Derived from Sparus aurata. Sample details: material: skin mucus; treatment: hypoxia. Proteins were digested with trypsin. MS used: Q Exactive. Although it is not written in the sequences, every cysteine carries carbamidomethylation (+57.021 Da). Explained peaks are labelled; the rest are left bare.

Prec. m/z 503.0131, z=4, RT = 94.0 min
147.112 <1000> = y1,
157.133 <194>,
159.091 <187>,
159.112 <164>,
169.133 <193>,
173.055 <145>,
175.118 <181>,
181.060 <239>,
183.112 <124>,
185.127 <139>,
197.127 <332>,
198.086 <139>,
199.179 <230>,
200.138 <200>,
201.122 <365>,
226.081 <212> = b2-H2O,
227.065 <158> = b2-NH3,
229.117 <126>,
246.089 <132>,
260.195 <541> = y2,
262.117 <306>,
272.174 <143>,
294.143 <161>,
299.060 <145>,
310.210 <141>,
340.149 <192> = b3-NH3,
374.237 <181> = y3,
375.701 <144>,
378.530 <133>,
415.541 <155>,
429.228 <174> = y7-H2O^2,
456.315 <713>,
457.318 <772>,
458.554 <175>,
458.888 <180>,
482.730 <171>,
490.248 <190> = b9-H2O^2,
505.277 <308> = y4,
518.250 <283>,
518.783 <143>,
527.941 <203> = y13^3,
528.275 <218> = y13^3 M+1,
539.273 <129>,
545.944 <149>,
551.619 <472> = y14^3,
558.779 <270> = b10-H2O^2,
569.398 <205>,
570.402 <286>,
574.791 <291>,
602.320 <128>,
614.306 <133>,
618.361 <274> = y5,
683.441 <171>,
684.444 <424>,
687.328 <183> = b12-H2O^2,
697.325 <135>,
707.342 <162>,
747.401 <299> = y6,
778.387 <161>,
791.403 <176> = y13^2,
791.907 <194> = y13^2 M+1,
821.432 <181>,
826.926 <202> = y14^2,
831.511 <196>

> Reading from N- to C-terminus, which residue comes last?
Lysine, written K.

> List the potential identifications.
QDLAGQIRDHQELMNLK
How sure: 0.99
Lower-ranked matches: none in contention

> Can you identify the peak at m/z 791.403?
The m/z 791.403 peak is y13^2, meaning the last 13 residues (GQIRDHQELMNLK), charge 2+.

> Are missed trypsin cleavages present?
Cleavage did not occur after R8; the total is 1.

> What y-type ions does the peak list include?
y1, y2, y3, y4, y5, y6, y13 and y14.

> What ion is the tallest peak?
Ion y1 is the peak at m/z 147.112: the last residue (K), charge 1+.